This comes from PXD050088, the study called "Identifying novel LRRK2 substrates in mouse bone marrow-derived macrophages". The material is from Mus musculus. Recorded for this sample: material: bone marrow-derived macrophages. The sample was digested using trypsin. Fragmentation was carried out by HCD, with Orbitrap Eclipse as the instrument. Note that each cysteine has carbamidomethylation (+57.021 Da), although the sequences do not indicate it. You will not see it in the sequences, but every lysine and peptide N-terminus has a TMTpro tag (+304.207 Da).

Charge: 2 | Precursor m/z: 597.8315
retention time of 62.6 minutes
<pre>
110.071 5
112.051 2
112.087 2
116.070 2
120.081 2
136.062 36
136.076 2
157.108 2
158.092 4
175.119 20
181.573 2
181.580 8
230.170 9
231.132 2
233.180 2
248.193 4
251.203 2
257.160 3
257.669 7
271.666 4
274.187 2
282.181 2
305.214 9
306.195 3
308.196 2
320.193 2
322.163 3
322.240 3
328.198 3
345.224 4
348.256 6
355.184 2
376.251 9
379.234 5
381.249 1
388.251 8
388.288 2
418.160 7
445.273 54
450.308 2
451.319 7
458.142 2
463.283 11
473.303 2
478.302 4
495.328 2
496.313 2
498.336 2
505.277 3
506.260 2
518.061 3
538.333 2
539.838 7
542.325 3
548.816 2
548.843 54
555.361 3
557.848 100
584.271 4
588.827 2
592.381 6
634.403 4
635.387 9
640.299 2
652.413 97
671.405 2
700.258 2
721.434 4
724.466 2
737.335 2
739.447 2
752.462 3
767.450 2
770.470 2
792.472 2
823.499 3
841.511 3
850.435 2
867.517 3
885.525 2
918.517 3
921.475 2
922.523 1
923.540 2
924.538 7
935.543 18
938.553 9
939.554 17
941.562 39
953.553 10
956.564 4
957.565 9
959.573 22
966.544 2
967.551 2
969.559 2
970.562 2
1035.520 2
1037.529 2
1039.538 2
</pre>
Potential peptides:
- AS(ph)PPLAVR (confidence 0.99)
Modifications: phosphorylation on S2
Calculated mass: 1193.6494 Da
Precursor mass error: -0.8 ppm
Matched intensity: 41%
Cleavages seen: 6 of 7
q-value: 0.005
Source protein: Mucosa-associated lymphoid tissue lymphoma translocation protein 1 homolog (Malt1, Q2TBA3)
Protein's organism: Mus musculus
Precursor neutral mass: 1193.648 Da
Specificity: one end was not made by the enzyme
Interpreted peaks: y1 = 175.119 | y2 = 274.187 | y3 = 345.224 | y5 = 555.361 | y6 = 652.413 | b1 = 376.251 | b3 = 640.299 | b5 = 850.435 | b6 = 921.475 | y1-H2O = 157.108 | y1-NH3 = 158.092 | y2-NH3 = 257.160 | y3-NH3 = 328.198 | y5-NH3 = 538.333 | y6-NH3 = 635.387 | y7-H3PO4 = 721.434 | b2-H3PO4 = 445.273 | b3-H3PO4 = 542.325 | b5-H3PO4 = 752.462 | b6-H3PO4 = 823.499 | a1 = 348.256 | parent-H3PO4++ = 548.843 | parent-H2O++ = 588.827 | PLA internal = 282.181 | PPL internal = 308.196 | PPLA internal = 379.234 | PLAV internal = 381.249 | PPLAV internal = 478.302 | immonium R-NH3 = 112.087 | whole tag = 305.214